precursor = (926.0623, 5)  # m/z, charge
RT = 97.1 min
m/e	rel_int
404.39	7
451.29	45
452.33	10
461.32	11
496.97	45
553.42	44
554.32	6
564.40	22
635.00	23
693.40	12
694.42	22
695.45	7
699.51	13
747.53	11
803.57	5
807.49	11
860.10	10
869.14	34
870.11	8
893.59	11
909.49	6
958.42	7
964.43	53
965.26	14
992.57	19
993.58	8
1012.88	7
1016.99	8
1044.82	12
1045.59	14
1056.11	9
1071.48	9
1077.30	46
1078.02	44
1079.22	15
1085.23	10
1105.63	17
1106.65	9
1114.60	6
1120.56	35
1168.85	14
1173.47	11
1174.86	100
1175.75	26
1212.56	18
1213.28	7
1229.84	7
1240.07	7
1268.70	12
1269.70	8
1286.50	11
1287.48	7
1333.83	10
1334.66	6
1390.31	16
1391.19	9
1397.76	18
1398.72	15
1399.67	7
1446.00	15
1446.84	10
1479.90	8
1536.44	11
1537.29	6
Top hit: [+304.2071]-FEIINAIYEPTEEEC[+57.0215]EWK[+304.2071]PDEEDEISEELK[+304.2071] [high, 90%]
Monoisotopic mass: 4625.2716 Da; Error: +0.8 ppm; Backbone bonds with an ion: 12 of 29; Precursor neutral mass: 4625.275 Da; Order not fixed by the main ion series: F1-I3, N5-A6, P10-W17, P19-I25, S26-E27
What each peak is: y1 +K[+304.2071] at 451.29, y2 +L at 564.40, y3 +E at 693.40, y5 +SE at 909.49, y12^2 at 869.14, y13^2 +K[+304.2071] at 1085.23, y21^3 at 1077.30, y22^3 +E at 1120.56, y23^3 +Y at 1174.86, y24^3 +I at 1212.56, b3 +[+304.2071]-FEI at 694.42, b4 +I at 807.49, b4^2 at 404.39, b6 +NA at 992.57, b6^2 at 496.97, b7 +I at 1105.63, b8 +Y at 1268.70, b8^2 at 635.00, b9 +E at 1397.76, b9^2 at 699.51, b18^2 at 1446.00, a2 at 553.42, b3 M+1 at 695.45, b6 M+1 at 993.58, b7 M+1 at 1106.65, b8 M+1 at 1269.70, b9 M+1 at 1398.72

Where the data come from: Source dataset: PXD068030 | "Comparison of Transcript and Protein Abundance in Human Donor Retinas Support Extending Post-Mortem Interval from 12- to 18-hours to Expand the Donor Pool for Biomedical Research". The sample comes from Homo sapiens. Sample details: material: retina (macular punch inferior to fovea); mixed in multiplex: post-mortem interval 12 h and 18 h, 7 donors; fraction: high pH fraction 24% acetonitrile. For digestion, trypsin was used. Peptides were fragmented with CID and the spectra were recorded on Orbitrap Eclipse. Fragment m/z values are accurate only to about 0.5.